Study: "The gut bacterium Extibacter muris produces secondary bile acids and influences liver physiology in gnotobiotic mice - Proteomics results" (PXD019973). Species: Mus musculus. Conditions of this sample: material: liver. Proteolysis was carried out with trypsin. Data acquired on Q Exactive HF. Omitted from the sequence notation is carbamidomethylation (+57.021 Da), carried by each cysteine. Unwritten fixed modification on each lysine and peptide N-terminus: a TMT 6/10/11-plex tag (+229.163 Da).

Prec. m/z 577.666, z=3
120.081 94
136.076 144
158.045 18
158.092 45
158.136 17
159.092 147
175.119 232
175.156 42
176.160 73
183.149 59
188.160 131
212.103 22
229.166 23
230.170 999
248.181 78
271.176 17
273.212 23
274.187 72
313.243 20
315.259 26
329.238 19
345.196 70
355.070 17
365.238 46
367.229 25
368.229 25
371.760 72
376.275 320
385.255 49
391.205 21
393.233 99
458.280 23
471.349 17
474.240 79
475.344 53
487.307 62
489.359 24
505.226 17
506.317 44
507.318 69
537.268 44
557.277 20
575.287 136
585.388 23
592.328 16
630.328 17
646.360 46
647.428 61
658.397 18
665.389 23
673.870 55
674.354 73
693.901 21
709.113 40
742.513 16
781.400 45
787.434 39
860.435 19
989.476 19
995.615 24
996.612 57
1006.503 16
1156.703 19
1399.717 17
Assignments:
y1 +R 175.119
y3 +PL 385.255
y4 +K 742.513
y4^2 371.760
y7 +VWE 1156.703
y9^2 +ET 693.901
b1 +D 345.196
b2 +E 474.240
b3 +T 575.287
b4 +V 674.354
b5 +W 860.435
b6 +E 989.476
b7^2 +K 673.870
y1-17 158.092
y2-17 271.176
y3-17 368.229
b3-18 557.277
a4 646.360
immonium W 159.092
intact tag 230.170
Call: DETVWEKPLR 0.99
Modifications: only the fixed ones
Monoisotopic mass: 1729.9769 Da
Intensity explained: 50%
Bond coverage: 8 of 9
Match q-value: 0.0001
Neutral mass: 1729.976 Da